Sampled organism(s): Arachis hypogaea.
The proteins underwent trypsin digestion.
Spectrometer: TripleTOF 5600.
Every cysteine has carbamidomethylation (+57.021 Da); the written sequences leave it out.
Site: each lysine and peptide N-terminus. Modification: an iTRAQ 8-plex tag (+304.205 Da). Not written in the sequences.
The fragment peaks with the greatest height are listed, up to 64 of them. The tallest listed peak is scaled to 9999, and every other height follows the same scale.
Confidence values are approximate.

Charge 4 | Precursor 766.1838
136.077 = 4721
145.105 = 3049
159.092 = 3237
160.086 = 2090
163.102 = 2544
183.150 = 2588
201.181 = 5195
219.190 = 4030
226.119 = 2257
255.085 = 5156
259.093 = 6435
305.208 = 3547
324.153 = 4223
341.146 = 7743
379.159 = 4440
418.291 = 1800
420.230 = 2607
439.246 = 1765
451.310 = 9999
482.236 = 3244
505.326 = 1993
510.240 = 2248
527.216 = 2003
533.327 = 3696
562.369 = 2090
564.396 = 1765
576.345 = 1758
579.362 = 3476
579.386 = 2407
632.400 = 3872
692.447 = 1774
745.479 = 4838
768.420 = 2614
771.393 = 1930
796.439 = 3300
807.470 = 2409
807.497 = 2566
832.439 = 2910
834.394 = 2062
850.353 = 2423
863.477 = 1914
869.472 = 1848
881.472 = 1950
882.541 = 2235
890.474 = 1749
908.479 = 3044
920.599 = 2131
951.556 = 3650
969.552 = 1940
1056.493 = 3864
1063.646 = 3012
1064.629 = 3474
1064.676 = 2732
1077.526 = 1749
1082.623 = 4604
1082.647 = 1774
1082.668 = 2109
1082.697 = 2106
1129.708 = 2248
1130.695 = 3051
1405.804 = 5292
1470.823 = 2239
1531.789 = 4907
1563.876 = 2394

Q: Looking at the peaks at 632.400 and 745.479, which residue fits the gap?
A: That is a gap of 113.079, so it matches leucine or isoleucine (L/I) (residue mass 113.084).

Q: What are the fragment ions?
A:
451.31 y1 +K
579.39 y2 +Q
807.50 y4 +DI
1130.70 y7 +PLL
1470.82 y10 +PQD
533.33 b2 +DI
632.40 b3 +V
745.48 b4 +L
882.54 b5 +H
969.55 b6 +S
1082.65 b7 +L
1405.80 b10 +PPE
796.44 b11^2 +W
951.56 b6-18
1064.63 b7-18
505.33 a2
341.15 int PQD
510.24 int PPEW
159.09 immonium W

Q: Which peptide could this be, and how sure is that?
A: DIVLHSLPPEWPQDPLLDIQK (confidence 0.99)

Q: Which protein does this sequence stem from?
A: Ketose-bisphosphate aldolase class-II family protein (DS421_19g645800, A0A6B9V6H0), residues 629 to 649; the same sequence is also encoded elsewhere (other genes: 1).

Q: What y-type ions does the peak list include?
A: y1, y2, y4, y7 and y10.